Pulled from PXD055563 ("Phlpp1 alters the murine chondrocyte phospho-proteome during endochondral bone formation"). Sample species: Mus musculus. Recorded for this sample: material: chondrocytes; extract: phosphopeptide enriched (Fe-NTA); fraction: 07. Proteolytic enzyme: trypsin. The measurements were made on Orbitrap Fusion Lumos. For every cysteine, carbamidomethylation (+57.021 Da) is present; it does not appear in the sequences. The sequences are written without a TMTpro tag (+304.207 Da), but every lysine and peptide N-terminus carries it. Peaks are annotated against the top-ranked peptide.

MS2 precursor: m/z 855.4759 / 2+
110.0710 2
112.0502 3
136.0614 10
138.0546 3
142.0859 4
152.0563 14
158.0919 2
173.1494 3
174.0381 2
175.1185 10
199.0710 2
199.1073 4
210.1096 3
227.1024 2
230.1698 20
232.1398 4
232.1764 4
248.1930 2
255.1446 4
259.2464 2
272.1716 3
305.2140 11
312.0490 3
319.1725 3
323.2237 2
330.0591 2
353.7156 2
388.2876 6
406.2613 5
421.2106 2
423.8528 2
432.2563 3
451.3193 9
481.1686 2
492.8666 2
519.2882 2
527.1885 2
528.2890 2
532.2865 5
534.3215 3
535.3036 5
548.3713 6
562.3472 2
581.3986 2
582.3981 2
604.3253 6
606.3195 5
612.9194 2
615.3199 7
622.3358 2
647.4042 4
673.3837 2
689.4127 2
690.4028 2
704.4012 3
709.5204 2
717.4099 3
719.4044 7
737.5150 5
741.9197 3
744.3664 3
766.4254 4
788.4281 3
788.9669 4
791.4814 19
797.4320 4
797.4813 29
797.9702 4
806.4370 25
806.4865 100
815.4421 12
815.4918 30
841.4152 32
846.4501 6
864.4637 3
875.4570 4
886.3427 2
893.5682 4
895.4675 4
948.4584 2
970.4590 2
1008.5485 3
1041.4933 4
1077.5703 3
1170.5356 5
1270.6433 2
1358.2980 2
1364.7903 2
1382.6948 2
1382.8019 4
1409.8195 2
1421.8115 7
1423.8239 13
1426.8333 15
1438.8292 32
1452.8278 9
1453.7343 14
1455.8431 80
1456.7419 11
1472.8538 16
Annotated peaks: y1-NH3 at 158.09, y1 at 175.12, y2 at 232.14, intact tag at 305.21, y3 at 319.17, y4 at 432.26, y5 at 519.29, y6 at 606.32, b7-H3PO4++ at 647.40, a1 at 709.52, y7 at 719.40, b1 at 737.52, y8-H2O at 788.43, y8 at 806.44, precursor-H3PO4++ at 806.49, y9-H3PO4 at 875.46, b3-H3PO4 at 893.57
Sequences that fit:
* KS[+79.9663]SISSISGR (0.55)
* KSS[+79.9663]ISSISGR (0.40)
These differ only in where the modification sits.
Neutral mass: 1708.937 Da